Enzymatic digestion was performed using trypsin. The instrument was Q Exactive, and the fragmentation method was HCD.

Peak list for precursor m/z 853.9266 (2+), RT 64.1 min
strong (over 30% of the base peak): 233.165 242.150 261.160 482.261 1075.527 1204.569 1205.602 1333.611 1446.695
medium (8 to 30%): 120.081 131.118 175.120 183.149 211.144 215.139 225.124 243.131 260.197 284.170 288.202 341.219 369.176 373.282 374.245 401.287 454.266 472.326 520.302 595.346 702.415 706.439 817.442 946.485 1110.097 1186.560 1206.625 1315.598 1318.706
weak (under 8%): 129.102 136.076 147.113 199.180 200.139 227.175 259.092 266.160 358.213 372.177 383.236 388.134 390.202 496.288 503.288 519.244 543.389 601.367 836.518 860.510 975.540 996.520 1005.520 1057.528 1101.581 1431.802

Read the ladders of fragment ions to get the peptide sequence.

The precursor at m/z 853.9266 with charge 2+ has a neutral mass of 1705.839 Da.

y ladder from the C-terminus, baseline water + proton = 19.018:
y1 175.120: +156.102 = R
y2 288.202: +113.082 = L/I
y3 401.287: +113.085 = L/I
y4 472.326: +71.039 = A
y5 601.367: +129.041 = E
y6 702.415: +101.048 = T
y7 817.442: +115.027 = D
y8 946.485: +129.043 = E
y9 1075.527: +129.042 = E
y10 1204.569: +129.042 = E
y11 1333.611: +129.042 = E
y12 1446.695: +113.084 = L/I
From: last y ion; to: whole peptide (MH+); difference: 260.15 = possibly F + L/I (order not shown)

The b series goes from the N-terminus, and its starting value is a proton (1.007):
b2 261.160: +260.153 = possibly F + L/I (order not shown)
b3 374.245: +113.085 = L/I
b4 503.288: +129.043 = E

Together the steps give (260.153 Da)LEEEEDTEALLR, with each open stretch written as its mass. Any L could be I.

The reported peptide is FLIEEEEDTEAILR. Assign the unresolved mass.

FL accounts for the 260.153 gap (calc. 260.152).
Whole peptide: calculated 1705.841 Da, measured 1705.839.

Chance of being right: 99%
Explained peaks: 120.081 [immonium F], 175.120 [y1], 199.180 [int(LI-CO)], 227.175 [int(LI)], 233.165 [a2], 259.092 [int(EE)], 261.160 [b2], 288.202 [y2], 372.177 [int(IEE)], 374.245 [b3], 388.134 [int(EEE)], 401.287 [y3], 472.326 [y4], 503.288 [b4], 601.367 [y5], 702.415 [y6], 817.442 [y7], 946.485 [y8], 1075.527 [y9], 1186.560 [y10-H2O], 1204.569 [y10], 1315.598 [y11-H2O], 1333.611 [y11], 1446.695 [y12]
Another precursor seems to contribute: LQVPIFTNNTLITEDLNIHVHK/3 at m/z 853.80, with 147.113 [y1], 242.150 [b2], 284.170 [y2], 341.219 [b3], 520.302 [y4], 860.510 [y7], 975.540 [y8], 1318.706 [y11], 1431.802 [y12]